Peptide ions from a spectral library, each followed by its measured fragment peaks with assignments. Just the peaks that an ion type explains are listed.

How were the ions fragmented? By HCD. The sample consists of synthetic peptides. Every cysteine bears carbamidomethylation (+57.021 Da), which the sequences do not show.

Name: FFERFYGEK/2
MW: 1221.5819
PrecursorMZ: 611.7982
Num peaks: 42
120.081 100 imm F
129.102 50 y1-H2O
130.086 44 y1-NH3
136.075 5 imm Y
147.113 70 y1
187.072 3 GE internal
258.145 19 y2-H2O
267.149 53 a2
276.156 9 y2
277.119 3 FE internal
295.144 14 b2
315.167 3 y3-H2O
333.177 30 y3
400.207 5 y6^2+
424.187 3 b3
464.731 5 y7^2+
496.239 11 y4
529.262 2 y8-H2O^2+
529.752 3 y8-NH3^2+
538.264 30 y8^2+
552.290 2 a4
563.263 4 b4-NH3
580.289 21 b4
602.794 21 prec-H2O^2+
603.291 31 prec-NH3^2+
643.308 7 y5
699.361 8 a5
727.356 13 b5
799.409 14 y6
862.426 21 a6
890.419 23 b6
910.439 9 y7-H2O
911.431 15 y7-NH3
919.447 9 a7
928.453 41 y7
930.414 6 b7-NH3
947.440 50 b7
1048.489 38 a8
1057.513 5 y8-H2O
1058.502 8 y8-NH3
1075.523 30 y8
1076.487 93 b8
Confidence: secure, 99%

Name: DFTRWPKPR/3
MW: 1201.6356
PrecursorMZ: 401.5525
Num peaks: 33
112.087 4 imm R-NH3
120.081 27 imm F
157.109 2 y1-H2O
158.093 3 y1-NH3
159.092 17 imm W
175.119 20 y1
226.155 7 PK internal
235.108 66 a2
249.163 6 y4^2+
255.145 7 y2-NH3
258.156 6 TR internal
263.103 4 b2
272.172 45 y2
342.204 3 y5^2+
363.210 19 y8^3+
383.236 3 y3-NH3
395.549 5 prec-H2O^3+
405.224 4 FTR internal
411.741 4 y6-NH3^2+
420.254 10 y6^2+
444.235 6 TRW internal
461.772 4 y7-H2O^2+
462.265 17 y7-NH3^2+
470.778 100 y7^2+
480.296 2 y4-NH3
497.320 33 y4
520.251 18 b4
535.800 4 y8-NH3^2+
544.312 18 y8^2+
591.306 3 FTRW internal
678.338 4 a5
683.400 8 y5
706.328 5 b5
Confidence: secure, 99%

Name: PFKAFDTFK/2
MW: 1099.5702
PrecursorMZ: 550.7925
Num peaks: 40
120.081 38 imm F
129.102 79 y1-H2O
130.087 19 y1-NH3
147.113 29 y1
191.118 3 AF-CO internal
217.084 4 DT internal
217.134 100 a2
219.113 6 AF internal
221.128 7 TF-CO internal
245.129 19 b2
249.123 4 TF internal
263.102 3 FD internal
276.171 20 y2-H2O
294.181 21 y2
334.140 6 AFD internal
346.139 8 FDT-H2O internal
347.208 6 FKA internal
364.151 7 FDT internal
373.224 6 b3
377.219 3 y3-H2O
395.230 26 y3
420.217 4 y7-NH3^2+
426.251 3 b4-H2O
428.731 6 y7^2+
435.187 13 AFDT internal
462.235 12 KAFD internal
492.244 4 y4-H2O
494.280 3 FKAF internal
502.269 4 y8^2+
510.256 17 y4
639.313 3 y5-H2O
657.324 22 y5
706.357 3 b6
710.351 14 y6-H2O
728.362 57 y6
807.405 3 b7
838.446 6 y7-H2O
856.457 41 y7
985.516 3 y8-H2O
1003.526 21 y8
Confidence: secure, 99%

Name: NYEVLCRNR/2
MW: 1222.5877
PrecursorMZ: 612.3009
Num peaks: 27
112.086 2 imm R-NH3
136.075 2 imm Y
175.119 7 y1
250.119 9 a2
278.114 8 b2
289.161 2 y2
359.694 1 y5^2+
407.155 7 b3
409.226 12 y6^2+
428.234 1 y3-NH3
473.744 2 y7^2+
489.196 1 b4-NH3
506.223 4 b4
546.767 1 y8-NH3^2+
555.279 3 y8^2+
588.268 6 y4-NH3
603.297 14 prec-H2O^2+
603.789 100 prec-NH3^2+
619.300 1 b5
701.351 7 y5-NH3
718.371 2 y5
800.424 6 y6-NH3
817.449 1 y6
929.464 7 y7-NH3
935.435 1 b7
946.491 2 y7
1049.481 4 b8
Confidence: secure, 99%

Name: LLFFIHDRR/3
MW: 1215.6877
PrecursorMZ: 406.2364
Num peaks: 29
112.086 1 imm R-NH3
120.081 7 imm F
175.119 8 y1
199.181 28 a2
227.175 8 b2
233.165 2 LF-CO internal
253.094 3 HD internal
261.158 1 LF internal
267.148 3 FF-CO internal
283.642 1 y4-NH3^2+
292.158 2 y4^2+
295.144 4 FF internal
313.209 3 y2-H2O
314.192 1 y2-NH3
331.220 15 y2
348.698 4 y5^2+
366.176 2 IHD internal
408.229 1 LFF internal
413.719 1 y6-NH3^2+
422.232 14 y6^2+
486.757 4 y7-H2O^2+
487.256 7 y7-NH3^2+
495.767 100 y7^2+
513.246 1 FIHD internal
545.284 2 FFIH internal
552.309 35 y8^2+
566.282 3 y4-NH3
583.309 1 y4
679.368 2 y5-NH3
Confidence: secure, 99%

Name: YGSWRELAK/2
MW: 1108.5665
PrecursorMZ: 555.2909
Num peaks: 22
102.055 4 imm E
112.086 7 imm R-NH3
129.102 100 y1-H2O
130.086 36 y1-NH3
136.076 62 imm Y
147.113 43 y1
159.091 6 imm W
193.097 5 a2
201.123 8 y2-NH3
218.150 9 y2
221.091 7 b2
473.760 5 y8^2+
751.356 6 a6
779.345 9 b6
802.456 5 y6
864.437 10 a7
889.488 9 y7
892.432 6 b7
929.486 4 y8-NH3
935.468 13 a8
946.507 15 y8
963.471 8 b8
Confidence: secure, 99%